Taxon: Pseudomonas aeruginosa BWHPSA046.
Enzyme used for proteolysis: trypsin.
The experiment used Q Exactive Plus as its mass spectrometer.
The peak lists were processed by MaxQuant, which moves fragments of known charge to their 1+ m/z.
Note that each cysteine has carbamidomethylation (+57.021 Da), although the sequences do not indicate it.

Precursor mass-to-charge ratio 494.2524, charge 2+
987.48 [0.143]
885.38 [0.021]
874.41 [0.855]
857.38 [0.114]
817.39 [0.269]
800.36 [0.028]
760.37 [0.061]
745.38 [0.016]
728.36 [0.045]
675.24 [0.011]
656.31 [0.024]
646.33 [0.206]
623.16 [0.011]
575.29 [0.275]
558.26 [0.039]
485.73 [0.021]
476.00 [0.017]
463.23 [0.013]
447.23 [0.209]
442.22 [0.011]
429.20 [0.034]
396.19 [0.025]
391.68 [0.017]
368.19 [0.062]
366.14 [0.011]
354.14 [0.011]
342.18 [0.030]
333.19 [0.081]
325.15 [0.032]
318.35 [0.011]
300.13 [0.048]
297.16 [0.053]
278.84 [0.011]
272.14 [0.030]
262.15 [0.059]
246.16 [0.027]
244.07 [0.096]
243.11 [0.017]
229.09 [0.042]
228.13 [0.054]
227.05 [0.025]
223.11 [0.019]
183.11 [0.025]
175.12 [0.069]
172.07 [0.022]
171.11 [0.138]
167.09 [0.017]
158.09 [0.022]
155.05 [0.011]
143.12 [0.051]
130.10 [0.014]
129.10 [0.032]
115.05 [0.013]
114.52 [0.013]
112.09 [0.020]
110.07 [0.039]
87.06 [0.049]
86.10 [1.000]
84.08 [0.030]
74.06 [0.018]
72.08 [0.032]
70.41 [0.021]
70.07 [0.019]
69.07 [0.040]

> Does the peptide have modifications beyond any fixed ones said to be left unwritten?
No.

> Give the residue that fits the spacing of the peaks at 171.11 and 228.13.
gap=57.02; residue=glycine (G); residue mass=57.02

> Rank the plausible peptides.
#1 IGGNAQNASR - 0.99

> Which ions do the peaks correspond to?
86.10 [immonium L/I], 874.41 [y9+], 575.29 [y5+], 817.39 [y8+], 447.23 [y4+], 646.33 [y6+], 171.11 [b2+], 857.38 [y9-NH3+], 333.19 [y3+], 175.12 [y1+], 760.37 [y7+], 262.15 [y2+], 228.13 [b3+], 143.12 [a2+], 87.06 [immonium N], 300.13 [GGNA internal], 229.09 [GGN internal], 558.26 [y5-NH3+], 429.20 [y9-NH3++], 325.15 [b4-NH3+], 342.18 [b4+], 800.36 [y8-NH3+], 396.19 [b5-NH3+], 158.09 [y1-NH3+], 172.07 [GN internal], 485.73 [parent-NH3++], 112.09 [immonium R-NH3], 243.11 [QN internal], 115.05 [GG internal]

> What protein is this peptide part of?
Glycine--tRNA ligase beta subunit (glyS, Q9I7B8), residues 374 to 383.

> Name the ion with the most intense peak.
The m/z 86.10 peak is immonium L/I, meaning the immonium ion of leucine or isoleucine.

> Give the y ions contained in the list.
y1, y2, y3, y4, y5, y6, y7, y8 and y9.